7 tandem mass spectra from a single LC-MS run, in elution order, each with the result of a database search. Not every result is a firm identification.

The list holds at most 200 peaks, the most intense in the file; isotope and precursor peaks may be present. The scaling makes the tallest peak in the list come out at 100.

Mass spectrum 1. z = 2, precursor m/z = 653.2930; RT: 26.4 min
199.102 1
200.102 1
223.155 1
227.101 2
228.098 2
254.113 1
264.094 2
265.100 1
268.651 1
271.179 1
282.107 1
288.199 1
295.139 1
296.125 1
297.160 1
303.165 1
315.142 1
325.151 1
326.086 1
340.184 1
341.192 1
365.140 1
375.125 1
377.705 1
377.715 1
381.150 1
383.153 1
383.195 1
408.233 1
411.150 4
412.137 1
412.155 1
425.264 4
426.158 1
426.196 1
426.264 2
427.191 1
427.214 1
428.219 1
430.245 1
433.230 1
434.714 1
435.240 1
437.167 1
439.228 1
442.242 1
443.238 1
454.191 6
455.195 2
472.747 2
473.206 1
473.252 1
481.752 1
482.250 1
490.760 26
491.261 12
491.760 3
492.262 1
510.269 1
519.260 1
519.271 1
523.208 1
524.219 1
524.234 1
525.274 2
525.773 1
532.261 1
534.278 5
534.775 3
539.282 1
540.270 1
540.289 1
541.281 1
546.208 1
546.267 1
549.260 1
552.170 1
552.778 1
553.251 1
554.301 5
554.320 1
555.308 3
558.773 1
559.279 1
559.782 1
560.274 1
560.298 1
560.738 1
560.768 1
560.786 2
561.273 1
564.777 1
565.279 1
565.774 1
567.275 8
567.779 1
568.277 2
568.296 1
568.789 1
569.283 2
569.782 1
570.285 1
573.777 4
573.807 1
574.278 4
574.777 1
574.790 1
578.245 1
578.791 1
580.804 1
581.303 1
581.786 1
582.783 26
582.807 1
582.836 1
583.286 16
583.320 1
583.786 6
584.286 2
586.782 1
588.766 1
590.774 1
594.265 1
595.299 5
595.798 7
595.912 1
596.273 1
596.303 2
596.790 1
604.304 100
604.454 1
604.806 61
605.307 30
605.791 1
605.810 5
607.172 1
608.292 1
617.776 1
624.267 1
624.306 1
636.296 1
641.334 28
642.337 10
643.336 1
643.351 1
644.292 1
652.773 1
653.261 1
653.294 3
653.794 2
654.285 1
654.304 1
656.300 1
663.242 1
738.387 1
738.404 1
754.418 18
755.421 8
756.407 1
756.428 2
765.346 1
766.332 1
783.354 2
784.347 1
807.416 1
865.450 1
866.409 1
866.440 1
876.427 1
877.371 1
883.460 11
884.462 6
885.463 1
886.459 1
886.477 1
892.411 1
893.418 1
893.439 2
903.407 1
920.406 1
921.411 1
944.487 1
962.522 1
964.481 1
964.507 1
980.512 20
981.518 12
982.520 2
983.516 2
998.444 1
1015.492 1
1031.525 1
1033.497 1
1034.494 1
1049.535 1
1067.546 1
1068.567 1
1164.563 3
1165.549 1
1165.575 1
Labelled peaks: 604.304: precursor-H3PO4^2+, 604.806: precursor-H3PO4^2+ isotope, 605.307: precursor-H3PO4^2+ 2nd isotope, 641.334: y5, 490.760: y8^2+, 980.512: y8, 754.418: y6, 981.518: y8 isotope, 491.261: y8^2+ isotope, 883.460: y7, 642.337: y5 isotope, 567.275: b6-H3PO4, 755.421: y6 isotope, 454.191: b5-H3PO4, 884.462: y7 isotope, 605.810: precursor-H3PO4^2+ 3rd isotope, 554.301: y4, 425.264: y3, 555.308: y4 isotope, 653.294: precursor^2+, 491.760: y8^2+ 2nd isotope, 228.098: b3-H3PO4, 982.520: y8 2nd isotope, 653.794: precursor^2+ isotope, 525.274: y9-H3PO4^2+, 783.354: b8-H3PO4, 756.428: y6 2nd isotope, 227.101: internal-PE, 426.264: y3 isotope, 568.277: b6-H3PO4 isotope, 455.195: b5-H3PO4 isotope, 983.516: y8 3rd isotope, 340.184: internal-PEL, 885.463: y7 2nd isotope, 865.450: y7-H2O, 643.336: y5 2nd isotope, 288.199: y2, 920.406: b9-H3PO4, 866.440: y7-NH3, 325.151: b4-H3PO4, 482.250: y8-NH3^2+, 1033.497: b10-H3PO4, 1034.494: b10-H3PO4 isotope, 624.306: y5-NH3, 492.262: y8^2+ 3rd isotope, 617.776: y10^2+, 433.230: y7-H2O^2+, 427.214: internal-PELS, 481.752: y8-H2O^2+, 408.233: y3-NH3, 921.411: b9-H3PO4 isotope, 552.170: b5, 377.715: y6^2+, 271.179: y2-NH3, 1049.535: y9-H3PO4, 525.773: y9-H3PO4^2+ isotope, 644.292: precursor-H2O^2+, 886.459: y7 3rd isotope
First choice: ASS(+79.97)PELSEHLR 0.50; AS(+79.97)SPELSEHLR 0.50
Taxon: Homo sapiens

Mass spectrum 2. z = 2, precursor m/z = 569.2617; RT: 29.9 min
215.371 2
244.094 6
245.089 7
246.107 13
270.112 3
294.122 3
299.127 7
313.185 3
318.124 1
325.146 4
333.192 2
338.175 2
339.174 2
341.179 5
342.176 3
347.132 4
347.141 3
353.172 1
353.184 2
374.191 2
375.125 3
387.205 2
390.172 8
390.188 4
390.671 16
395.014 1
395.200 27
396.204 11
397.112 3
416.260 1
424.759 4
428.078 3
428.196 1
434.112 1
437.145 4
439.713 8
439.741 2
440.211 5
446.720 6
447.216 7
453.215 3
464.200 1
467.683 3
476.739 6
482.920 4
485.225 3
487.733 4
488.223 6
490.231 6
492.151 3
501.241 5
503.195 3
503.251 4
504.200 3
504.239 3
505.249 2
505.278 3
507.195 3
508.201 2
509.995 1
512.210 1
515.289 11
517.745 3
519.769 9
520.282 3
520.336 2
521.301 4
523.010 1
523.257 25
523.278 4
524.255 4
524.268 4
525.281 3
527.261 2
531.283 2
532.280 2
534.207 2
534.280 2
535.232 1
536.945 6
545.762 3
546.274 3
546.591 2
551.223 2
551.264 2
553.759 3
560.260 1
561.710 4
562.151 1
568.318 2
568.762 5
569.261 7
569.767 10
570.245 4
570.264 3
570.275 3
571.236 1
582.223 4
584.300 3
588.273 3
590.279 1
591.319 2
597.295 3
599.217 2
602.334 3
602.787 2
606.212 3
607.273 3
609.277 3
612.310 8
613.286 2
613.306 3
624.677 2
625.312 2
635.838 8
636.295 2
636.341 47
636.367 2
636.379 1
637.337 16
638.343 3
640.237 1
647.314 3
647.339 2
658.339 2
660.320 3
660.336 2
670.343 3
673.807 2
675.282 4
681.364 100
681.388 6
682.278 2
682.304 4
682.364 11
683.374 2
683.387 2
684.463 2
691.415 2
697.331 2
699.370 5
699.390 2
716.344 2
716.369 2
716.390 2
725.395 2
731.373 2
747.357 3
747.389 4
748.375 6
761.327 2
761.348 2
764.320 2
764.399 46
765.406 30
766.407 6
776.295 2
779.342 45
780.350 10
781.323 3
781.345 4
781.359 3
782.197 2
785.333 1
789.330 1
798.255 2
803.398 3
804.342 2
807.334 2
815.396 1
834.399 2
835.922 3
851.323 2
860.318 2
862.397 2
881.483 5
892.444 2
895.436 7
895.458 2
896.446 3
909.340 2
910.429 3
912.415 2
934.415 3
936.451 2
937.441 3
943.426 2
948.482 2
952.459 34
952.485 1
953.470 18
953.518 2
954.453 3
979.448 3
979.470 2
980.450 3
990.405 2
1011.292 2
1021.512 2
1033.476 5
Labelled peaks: 681.364: y7-H3PO4, 779.342: y7, 246.107: b3, 515.289: y5, 780.350: y7 isotope, 390.172: y7^2+, 446.720: y8^2+, 490.231: y9^2+, 881.483: y9-H3PO4, 341.179: b4-H2O, 682.304: y6, 520.282: precursor-H3PO4^2+, 980.450: y9 isotope, 979.448: y9, 781.359: y7 2nd isotope, 761.327: y7-H2O, 807.334: b8, 560.260: precursor-H2O^2+
First choice: TGSLPS(+79.97)PSGVR 0.95
Molecular formula: C44H77N14O19P | Taxon: Homo sapiens

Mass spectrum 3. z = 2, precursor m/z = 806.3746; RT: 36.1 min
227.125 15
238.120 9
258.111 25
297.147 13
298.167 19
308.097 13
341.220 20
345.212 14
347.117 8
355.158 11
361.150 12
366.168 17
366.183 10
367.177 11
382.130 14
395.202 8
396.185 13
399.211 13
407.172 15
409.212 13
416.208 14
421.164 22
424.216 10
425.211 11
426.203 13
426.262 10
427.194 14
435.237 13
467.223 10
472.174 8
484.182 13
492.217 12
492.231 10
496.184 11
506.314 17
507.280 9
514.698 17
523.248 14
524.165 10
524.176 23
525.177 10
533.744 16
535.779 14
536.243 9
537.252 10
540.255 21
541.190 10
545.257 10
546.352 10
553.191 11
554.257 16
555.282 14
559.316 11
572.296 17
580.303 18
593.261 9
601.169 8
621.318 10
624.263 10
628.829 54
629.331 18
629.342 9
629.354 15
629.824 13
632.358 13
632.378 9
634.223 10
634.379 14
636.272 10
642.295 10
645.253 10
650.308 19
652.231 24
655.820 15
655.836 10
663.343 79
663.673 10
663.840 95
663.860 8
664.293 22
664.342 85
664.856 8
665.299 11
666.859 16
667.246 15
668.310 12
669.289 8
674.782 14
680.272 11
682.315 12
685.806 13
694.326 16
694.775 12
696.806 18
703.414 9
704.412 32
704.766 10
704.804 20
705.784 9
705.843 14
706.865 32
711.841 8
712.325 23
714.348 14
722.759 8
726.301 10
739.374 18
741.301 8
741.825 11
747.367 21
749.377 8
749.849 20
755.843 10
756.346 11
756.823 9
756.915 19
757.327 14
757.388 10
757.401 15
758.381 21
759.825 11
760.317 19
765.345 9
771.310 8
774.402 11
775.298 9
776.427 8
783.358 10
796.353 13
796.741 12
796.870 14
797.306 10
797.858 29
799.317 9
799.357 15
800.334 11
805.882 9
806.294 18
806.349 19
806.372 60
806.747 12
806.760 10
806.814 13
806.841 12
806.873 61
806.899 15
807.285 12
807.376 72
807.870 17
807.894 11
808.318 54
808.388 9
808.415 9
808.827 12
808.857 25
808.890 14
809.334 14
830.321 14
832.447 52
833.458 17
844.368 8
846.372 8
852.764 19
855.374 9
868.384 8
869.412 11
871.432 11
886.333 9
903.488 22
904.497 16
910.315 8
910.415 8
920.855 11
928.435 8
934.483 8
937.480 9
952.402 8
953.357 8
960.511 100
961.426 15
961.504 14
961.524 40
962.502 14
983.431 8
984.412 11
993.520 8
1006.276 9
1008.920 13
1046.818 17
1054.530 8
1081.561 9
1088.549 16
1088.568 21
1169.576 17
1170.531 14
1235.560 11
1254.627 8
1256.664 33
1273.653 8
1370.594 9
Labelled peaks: 960.511: y10, 663.840: y14-H3PO4^2+ isotope, 664.342: y14-H3PO4^2+ 2nd isotope, 663.343: y14-H3PO4^2+, 806.372: precursor^2+, 628.829: y13^2+, 832.447: y8, 1256.664: y13, 706.865: y15-H3PO4^2+, 797.858: precursor-NH3^2+, 258.111: b3-H3PO4, 652.231: b6, 712.325: y14^2+, 524.176: b5, 903.488: y9, 1088.568: y11, 580.303: y12^2+, 629.331: y13^2+ isotope, 904.497: y9 isotope, 554.257: b6-H3PO4, 535.779: y11-H2O^2+, 426.203: b5-H3PO4, 682.315: b8-H3PO4, 355.158: b4-H3PO4, 425.211: internal-PAQGA, 756.346: y15^2+ isotope, 757.388: precursor-H3PO4^2+, 634.223: b6-H2O, 525.177: b5 isotope, 755.843: y15^2+, 632.378: y6, 703.414: y7
First choice: TSS(+79.97)PAQGAEASVSALR 0.80; another sequence or form 0.20

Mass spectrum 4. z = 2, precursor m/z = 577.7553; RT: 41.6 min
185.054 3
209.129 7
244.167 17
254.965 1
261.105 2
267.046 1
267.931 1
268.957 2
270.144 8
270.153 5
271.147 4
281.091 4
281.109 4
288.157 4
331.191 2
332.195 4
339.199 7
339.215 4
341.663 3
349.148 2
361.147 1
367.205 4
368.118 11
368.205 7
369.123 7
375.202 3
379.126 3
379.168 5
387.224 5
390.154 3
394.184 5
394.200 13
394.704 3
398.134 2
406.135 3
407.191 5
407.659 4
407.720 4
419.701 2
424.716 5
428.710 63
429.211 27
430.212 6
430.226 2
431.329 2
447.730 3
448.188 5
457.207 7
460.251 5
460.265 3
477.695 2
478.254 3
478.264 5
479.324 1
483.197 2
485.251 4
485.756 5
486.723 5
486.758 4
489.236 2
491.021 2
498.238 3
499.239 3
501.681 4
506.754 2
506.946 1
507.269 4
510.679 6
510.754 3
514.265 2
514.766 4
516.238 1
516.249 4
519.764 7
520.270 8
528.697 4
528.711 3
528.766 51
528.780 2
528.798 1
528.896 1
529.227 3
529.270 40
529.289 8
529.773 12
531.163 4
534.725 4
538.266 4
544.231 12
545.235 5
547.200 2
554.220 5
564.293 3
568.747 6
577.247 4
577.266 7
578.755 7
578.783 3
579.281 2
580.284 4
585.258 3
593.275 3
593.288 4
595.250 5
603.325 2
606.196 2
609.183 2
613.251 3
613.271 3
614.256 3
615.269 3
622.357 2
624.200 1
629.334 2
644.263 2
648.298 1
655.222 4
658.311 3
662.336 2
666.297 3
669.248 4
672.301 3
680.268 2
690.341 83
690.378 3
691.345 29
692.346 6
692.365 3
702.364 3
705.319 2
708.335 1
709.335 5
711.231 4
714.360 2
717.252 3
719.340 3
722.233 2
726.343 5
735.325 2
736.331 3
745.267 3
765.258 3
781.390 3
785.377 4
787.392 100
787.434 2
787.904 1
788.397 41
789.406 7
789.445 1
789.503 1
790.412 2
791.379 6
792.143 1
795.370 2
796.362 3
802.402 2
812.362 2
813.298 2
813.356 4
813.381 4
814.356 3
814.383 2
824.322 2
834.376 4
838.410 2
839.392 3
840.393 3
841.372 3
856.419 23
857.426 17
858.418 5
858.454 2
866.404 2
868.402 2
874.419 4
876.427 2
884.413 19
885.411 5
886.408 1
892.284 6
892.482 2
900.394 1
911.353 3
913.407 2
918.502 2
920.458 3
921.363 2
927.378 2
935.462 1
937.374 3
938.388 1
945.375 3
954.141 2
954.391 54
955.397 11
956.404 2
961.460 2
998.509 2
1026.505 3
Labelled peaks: 787.392: y7, 690.341: y6, 428.710: y8-H3PO4^2+, 954.391: y8, 528.766: precursor-H3PO4^2+, 788.397: y7 isotope, 691.345: y6 isotope, 429.211: y8-H3PO4^2+ isotope, 856.419: y8-H3PO4, 857.426: y8-H3PO4 isotope, 244.167: y2, 394.200: y7^2+, 955.397: y8 isotope, 368.118: b3, 270.144: b3-H3PO4, 457.207: internal-PPDF, 789.406: y7 2nd isotope, 692.346: y6 2nd isotope, 568.747: precursor-H2O^2+, 478.264: y4, 726.343: b7-H3PO4, 460.251: y4-H2O, 485.756: y9-H3PO4^2+ isotope, 281.091: internal-IS(+79.97), 813.381: b8-H3PO4, 485.251: y9-H3PO4^2+, 593.288: y5, 394.704: y7^2+ isotope, 911.353: b8, 937.374: y8-NH3, 790.412: y7 3rd isotope, 824.322: b7, 814.383: b8-H3PO4 isotope, 956.404: y8 2nd isotope, 477.695: y8^2+
First choice: SIS(+79.97)PPDFSPK 0.99
Molecular formula: C49H76N11O19P | Taxon: Homo sapiens

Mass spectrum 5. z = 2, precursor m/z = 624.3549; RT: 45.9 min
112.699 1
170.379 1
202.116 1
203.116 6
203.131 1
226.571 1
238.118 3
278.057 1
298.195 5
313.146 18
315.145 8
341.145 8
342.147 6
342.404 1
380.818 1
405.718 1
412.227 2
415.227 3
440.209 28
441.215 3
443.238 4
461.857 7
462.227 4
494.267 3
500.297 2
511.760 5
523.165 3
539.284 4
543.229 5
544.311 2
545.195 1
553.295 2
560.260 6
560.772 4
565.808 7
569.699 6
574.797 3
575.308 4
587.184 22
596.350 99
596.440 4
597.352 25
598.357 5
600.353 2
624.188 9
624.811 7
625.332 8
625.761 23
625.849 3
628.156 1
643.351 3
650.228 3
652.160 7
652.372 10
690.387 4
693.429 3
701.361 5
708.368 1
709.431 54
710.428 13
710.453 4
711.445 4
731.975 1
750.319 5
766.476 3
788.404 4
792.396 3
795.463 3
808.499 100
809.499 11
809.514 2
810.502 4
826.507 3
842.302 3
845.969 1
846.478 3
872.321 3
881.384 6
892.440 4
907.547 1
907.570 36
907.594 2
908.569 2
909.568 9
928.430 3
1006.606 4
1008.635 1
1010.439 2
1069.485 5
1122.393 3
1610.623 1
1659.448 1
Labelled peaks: no assignments
First choice: unknown

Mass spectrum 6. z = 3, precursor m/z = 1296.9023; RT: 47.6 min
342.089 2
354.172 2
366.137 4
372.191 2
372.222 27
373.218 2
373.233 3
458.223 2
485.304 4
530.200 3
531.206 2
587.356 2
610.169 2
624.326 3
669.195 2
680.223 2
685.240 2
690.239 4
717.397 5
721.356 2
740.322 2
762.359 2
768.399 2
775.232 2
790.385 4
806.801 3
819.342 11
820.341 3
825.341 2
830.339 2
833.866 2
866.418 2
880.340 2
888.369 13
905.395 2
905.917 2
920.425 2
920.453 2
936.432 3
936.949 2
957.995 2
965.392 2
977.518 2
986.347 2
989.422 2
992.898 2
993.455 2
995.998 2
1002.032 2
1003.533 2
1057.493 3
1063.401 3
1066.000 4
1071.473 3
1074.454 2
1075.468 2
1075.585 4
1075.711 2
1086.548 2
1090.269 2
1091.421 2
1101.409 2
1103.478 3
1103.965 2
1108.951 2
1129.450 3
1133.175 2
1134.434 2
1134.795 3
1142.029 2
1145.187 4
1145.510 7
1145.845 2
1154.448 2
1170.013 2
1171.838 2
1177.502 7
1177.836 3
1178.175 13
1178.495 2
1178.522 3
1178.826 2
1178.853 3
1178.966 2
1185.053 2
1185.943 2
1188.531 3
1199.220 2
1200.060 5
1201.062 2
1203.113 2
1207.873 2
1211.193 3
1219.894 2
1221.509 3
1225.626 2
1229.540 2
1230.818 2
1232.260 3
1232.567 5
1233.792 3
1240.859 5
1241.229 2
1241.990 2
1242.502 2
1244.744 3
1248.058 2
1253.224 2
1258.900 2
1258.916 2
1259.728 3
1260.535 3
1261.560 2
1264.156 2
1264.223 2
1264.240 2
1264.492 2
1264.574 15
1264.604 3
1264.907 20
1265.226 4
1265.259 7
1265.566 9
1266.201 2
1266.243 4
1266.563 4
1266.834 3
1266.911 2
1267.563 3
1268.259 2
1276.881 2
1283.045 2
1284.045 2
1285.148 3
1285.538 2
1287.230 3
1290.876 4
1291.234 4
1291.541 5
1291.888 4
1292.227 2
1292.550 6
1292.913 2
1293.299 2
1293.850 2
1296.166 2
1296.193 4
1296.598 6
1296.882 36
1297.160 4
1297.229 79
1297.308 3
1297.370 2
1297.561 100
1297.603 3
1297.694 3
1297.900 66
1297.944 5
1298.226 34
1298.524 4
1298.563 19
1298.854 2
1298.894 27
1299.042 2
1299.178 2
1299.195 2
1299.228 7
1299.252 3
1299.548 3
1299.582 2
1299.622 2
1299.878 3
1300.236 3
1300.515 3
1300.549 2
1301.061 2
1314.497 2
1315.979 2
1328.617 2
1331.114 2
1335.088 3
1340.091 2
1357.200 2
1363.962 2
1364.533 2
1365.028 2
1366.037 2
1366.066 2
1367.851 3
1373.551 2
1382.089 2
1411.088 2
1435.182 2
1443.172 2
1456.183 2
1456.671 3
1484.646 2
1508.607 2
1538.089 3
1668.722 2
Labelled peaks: no assignments
First choice: no confident match

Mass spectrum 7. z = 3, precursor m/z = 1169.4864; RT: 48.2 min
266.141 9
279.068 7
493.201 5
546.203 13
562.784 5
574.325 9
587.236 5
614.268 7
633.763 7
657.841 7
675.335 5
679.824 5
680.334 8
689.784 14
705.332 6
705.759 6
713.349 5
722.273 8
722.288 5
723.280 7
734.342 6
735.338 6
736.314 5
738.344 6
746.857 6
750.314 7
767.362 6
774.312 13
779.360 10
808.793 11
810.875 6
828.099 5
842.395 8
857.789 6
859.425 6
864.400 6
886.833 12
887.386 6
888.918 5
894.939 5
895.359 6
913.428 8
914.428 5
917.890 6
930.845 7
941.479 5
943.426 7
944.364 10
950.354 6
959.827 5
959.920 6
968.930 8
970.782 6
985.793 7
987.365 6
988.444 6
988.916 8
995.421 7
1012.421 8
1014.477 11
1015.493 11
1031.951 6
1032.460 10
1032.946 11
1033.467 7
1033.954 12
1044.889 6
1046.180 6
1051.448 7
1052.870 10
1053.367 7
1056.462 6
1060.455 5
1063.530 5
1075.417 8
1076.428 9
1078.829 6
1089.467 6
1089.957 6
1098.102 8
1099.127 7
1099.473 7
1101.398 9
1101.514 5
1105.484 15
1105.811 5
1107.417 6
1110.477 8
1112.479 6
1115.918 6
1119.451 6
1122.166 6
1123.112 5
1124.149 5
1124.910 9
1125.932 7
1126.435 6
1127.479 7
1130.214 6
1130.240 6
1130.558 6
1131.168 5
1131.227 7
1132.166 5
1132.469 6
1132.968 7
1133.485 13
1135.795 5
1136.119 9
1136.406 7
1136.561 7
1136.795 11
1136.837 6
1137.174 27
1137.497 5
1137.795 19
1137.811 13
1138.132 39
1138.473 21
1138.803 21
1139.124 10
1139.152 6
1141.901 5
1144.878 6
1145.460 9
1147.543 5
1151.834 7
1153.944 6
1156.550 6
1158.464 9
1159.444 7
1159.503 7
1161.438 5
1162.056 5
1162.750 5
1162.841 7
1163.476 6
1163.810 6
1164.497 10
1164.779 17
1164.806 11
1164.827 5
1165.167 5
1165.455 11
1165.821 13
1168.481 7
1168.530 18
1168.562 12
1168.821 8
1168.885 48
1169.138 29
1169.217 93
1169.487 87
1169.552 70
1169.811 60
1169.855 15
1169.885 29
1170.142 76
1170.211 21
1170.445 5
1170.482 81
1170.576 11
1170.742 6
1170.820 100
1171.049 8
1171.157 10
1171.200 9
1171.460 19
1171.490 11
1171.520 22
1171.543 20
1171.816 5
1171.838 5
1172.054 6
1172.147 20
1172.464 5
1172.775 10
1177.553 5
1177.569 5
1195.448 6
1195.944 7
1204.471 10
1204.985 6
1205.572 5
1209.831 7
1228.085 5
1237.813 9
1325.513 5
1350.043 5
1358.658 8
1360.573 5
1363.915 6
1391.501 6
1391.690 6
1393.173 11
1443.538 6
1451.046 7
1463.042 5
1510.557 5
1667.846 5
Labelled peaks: 774.312: b8-H3PO4, 1014.477: y10, 842.395: y8, 1358.658: y14, 722.273: b13^2+, 913.428: y9, 1163.810: precursor-H2O^3+ isotope, 887.386: b9-H3PO4, 1089.467: y21^2+, 1443.538: b13, 810.875: y16^2+, 1163.476: precursor-H2O^3+, 1115.918: b20-NH3^2+, 679.824: y14^2+, 914.428: y9 isotope, 1101.514: y11
First choice: KS(+79.97)MSEDGGLQESNPC(+57.02)ADDFVSASTADVSHTNLG 0.50; KSMS(+79.97)EDGGLQESNPC(+57.02)ADDFVSASTADVSHTNLG 0.40
Taxon: Homo sapiens

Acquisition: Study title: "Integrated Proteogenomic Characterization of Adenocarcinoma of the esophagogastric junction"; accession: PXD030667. In terms of species, the sample is from Homo sapiens. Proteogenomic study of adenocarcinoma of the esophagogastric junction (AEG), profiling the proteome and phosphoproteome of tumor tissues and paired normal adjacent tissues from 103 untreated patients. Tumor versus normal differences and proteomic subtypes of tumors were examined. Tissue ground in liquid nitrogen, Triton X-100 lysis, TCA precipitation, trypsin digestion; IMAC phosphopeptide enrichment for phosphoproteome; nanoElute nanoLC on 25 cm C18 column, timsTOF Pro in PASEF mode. Protein cleavage by trypsin.